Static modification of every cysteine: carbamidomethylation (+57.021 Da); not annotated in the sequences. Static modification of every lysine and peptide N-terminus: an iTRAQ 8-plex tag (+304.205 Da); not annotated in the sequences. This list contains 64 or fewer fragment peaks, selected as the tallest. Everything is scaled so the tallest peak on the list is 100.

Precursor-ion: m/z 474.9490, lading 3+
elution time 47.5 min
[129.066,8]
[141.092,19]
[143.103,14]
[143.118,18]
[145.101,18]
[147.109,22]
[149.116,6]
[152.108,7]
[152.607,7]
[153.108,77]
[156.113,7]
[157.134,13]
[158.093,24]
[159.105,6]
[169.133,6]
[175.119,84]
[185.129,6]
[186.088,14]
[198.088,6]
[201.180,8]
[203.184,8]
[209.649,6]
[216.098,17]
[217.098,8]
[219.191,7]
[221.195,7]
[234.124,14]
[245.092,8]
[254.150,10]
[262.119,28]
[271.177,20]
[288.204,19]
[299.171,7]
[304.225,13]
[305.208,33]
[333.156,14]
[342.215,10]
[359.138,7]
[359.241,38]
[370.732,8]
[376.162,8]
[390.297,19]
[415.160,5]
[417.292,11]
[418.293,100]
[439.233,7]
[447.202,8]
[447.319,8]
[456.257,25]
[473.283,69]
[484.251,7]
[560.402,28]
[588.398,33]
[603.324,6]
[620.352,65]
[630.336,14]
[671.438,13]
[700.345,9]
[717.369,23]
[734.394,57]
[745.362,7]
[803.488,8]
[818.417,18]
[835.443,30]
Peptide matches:
1) LGLTNFNAIR - 99%
Theoretical neutral mass: 1421.8298 Da
Share of listed intensity explained: 66%
Bonds covered: 8 of 9
Neutral mass: 1421.825 Da
Peaks accounted for:
[129.066,8] (?)
[141.092,19] (?)
[143.103,14] (?)
[143.118,18] (?)
[145.101,18] (?)
[147.109,22] (?)
[149.116,6] (?)
[152.108,7] (?)
[152.607,7] (?)
[153.108,77] (?)
[156.113,7] (?)
[157.134,13] (internal-AI-CO)
[158.093,24] (y1-NH3)
[159.105,6] (?)
[169.133,6] (?)
[175.119,84] (y1)
[185.129,6] (internal-AI)
[186.088,14] (internal-NA)
[198.088,6] (internal-TN-H2O)
[201.180,8] (?)
[203.184,8] (?)
[209.649,6] (?)
[216.098,17] (internal-TN)
[217.098,8] (?)
[219.191,7] (?)
[221.195,7] (?)
[234.124,14] (internal-NF-CO)
[245.092,8] (?)
[254.150,10] (?)
[262.119,28] (internal-NF)
[271.177,20] (y2-NH3)
[288.204,19] (y2)
[299.171,7] (internal-NAI)
[304.225,13] (?)
[305.208,33] (?)
[333.156,14] (internal-FNA)
[342.215,10] (y3-NH3)
[359.138,7] (?)
[359.241,38] (y3)
[370.732,8] (?)
[376.162,8] (internal-NFN)
[390.297,19] (?)
[415.160,5] (?)
[417.292,11] (?)
[418.293,100] (b1)
[439.233,7] (?)
[447.202,8] (internal-NFNA)
[447.319,8] (a2)
[456.257,25] (y4-NH3)
[473.283,69] (y4)
[484.251,7] (?)
[560.402,28] (a3)
[588.398,33] (b3)
[603.324,6] (y5-NH3)
[620.352,65] (y5)
[630.336,14] (?)
[671.438,13] (b4-H2O)
[700.345,9] (?)
[717.369,23] (y6-NH3)
[734.394,57] (y6)
[745.362,7] (?)
[803.488,8] (b5)
[818.417,18] (y7-NH3)
[835.443,30] (y7)

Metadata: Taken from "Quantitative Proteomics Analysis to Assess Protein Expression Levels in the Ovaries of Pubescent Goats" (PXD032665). The sample originates from Capra hircus. The sample: strain: Anhui white goat; material: ovary; itraq mix: prepubertal and pubertal ovaries. Digestion of the proteins employed trypsin. These spectra were measured on Q Exactive HF.